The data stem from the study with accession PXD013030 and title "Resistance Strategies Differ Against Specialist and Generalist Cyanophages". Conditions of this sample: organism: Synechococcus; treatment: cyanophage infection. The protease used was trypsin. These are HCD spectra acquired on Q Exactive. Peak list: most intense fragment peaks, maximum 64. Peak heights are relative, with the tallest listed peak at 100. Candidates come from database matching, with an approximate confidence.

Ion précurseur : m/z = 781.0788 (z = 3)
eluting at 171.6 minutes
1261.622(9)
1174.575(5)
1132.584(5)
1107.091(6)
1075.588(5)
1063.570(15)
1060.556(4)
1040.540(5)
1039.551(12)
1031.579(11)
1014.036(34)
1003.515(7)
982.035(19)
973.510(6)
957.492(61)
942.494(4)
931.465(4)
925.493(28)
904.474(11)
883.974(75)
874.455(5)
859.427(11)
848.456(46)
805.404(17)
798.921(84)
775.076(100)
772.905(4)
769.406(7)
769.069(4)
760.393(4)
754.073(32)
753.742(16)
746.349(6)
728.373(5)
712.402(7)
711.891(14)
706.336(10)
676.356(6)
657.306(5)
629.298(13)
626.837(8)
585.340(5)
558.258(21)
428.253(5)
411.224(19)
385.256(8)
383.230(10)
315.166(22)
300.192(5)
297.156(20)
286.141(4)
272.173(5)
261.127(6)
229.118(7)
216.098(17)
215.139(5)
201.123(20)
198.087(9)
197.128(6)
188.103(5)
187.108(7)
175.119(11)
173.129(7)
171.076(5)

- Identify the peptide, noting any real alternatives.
  QSVIM[Oxidation]AVSSGLGRPEVEAELPR
Match confidence: 0.99
Lower-ranked matches: none found

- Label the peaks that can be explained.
  175.119  y1
272.173  y2
385.256  y3
585.340  y5
942.494  y8
1039.551  y9
626.837  y11 2+
711.891  y13 2+
798.921  y15 2+
848.456  y16 2+
883.974  y17 2+
957.492  y18 2+
1014.036  y19 2+
676.356  y19 3+
1063.570  y20 2+
1107.091  y21 2+
216.098  b2
315.166  b3
428.253  b4
925.493  y18-CH4SO 2+
982.035  y19-CH4SO 2+
198.087  b2-H2O
297.156  b3-H2O
411.224  b4-NH3
558.258  b5-NH3
629.298  b6-NH3
728.373  b7-NH3
188.103  a2
775.076  precursor-H2O 3+
187.108  int(SV)
201.123  int(EV-CO)
229.118  int(EV)
261.127  int(IM[Oxidation])
300.192  int(SVI)